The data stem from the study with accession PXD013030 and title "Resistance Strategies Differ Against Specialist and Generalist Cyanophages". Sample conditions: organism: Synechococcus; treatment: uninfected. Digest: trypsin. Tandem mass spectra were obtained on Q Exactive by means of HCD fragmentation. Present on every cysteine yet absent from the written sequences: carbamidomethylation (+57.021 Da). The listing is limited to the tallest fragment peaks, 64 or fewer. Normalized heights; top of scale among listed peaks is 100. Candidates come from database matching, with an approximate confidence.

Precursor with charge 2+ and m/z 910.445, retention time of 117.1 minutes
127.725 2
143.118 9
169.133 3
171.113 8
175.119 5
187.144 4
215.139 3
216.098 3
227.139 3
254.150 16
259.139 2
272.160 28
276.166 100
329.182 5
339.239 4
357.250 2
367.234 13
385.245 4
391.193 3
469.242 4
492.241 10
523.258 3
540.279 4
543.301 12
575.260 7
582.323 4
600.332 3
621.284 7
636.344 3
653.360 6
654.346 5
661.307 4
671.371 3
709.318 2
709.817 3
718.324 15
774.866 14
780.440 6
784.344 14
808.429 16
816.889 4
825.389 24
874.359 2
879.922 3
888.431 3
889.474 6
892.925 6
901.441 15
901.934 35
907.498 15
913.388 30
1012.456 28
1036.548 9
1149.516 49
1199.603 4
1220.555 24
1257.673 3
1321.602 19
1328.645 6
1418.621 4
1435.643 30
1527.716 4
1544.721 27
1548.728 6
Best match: GITINTAHVEYETDTR - high
Modified residues: none | Formula: C77H122N22O29 | Matched intensity: 91% | Bonds covered: 14 of 15 | Residues whose order the peaks leave open: G1-I2
Assigned peaks:
- a2+, 143.118
- b2+, 171.113
- y1+, 175.119
- internal IT-CO, 187.144
- internal IT, 215.139
- internal NT, 216.098
- b3-H2O+, 254.150
- y2-NH3+, 259.139
- b3+, 272.160
- y2+, 276.166
- internal TIN, 329.182
- a4+, 357.250
- b4-H2O+, 367.234
- b4+, 385.245
- y3+, 391.193
- y4+, 492.241
- y9++, 575.260
- b6-H2O+, 582.323
- b6+, 600.332
- y5+, 621.284
- b7-H2O+, 653.360
- b7-NH3+, 654.346
- y11++, 661.307
- b7+, 671.371
- y12-H2O++, 709.318
- y12-NH3++, 709.817
- y12++, 718.324
- y13++, 774.866
- a8+, 780.440
- y6+, 784.344
- b8+, 808.429
- y14++, 825.389
- precursor-H2O++, 901.441
- precursor-NH3++, 901.934
- b9+, 907.498
- y7+, 913.388
- y8+, 1012.456
- b10+, 1036.548
- y9+, 1149.516
- b11+, 1199.603
- y10+, 1220.555
- y11+, 1321.602
- b12+, 1328.645
- y12-NH3+, 1418.621
- y12+, 1435.643
- b14+, 1544.721
- y13+, 1548.728